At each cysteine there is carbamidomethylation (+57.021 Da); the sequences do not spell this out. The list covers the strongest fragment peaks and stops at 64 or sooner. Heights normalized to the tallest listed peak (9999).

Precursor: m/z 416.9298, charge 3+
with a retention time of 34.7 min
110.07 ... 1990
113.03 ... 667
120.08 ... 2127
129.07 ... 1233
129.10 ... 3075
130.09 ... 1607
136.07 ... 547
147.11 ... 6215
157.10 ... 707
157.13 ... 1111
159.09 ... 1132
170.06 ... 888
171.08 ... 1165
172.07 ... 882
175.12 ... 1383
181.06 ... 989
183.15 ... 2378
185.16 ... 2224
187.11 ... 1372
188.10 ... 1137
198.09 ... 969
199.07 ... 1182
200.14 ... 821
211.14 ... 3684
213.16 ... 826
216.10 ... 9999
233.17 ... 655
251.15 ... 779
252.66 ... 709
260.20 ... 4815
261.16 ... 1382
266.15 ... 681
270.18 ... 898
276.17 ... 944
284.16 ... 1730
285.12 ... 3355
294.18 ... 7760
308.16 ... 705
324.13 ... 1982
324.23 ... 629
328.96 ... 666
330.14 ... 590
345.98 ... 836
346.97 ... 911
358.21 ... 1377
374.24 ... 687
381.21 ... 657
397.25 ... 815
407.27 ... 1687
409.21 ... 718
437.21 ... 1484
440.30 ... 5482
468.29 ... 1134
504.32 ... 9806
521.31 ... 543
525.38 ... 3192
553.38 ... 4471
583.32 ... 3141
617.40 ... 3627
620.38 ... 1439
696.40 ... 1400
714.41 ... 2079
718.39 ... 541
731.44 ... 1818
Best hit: RILGLLDAHLK [very strong]
Modifications: none | Formula: C57H101N17O14 | Monoisotopic mass: 1247.7714 Da | Intensity explained: 32% | Bond coverage: 7 of 10 | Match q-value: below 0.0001 | Measured neutral mass: 1247.768 Da | Residues whose order the peaks leave open: R1-G4
Annotation: H immonium 110.07 | y_1-18 129.10 | y_1-17 130.09 | y_1 147.11 | y_2 260.20 | internal-DAH 324.13 | y_3 397.25 | internal-LDAH 437.21 | b_4 440.30 | y_4 468.29 | a_5 525.38 | b_5 553.38 | y_5 583.32 | y_6 696.40
Looks chimeric with: TNLPIFK (2+), giving b_2 216.10 | y_2 294.18 | y_3 407.27 | y_4 504.32 | y_5 617.40 | y_6 731.44

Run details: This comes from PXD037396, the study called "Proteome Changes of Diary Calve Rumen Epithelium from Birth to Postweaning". Sample source (organism): Bos taurus. Digested with trypsin. Data were collected with HCD fragmentation on Q Exactive HF.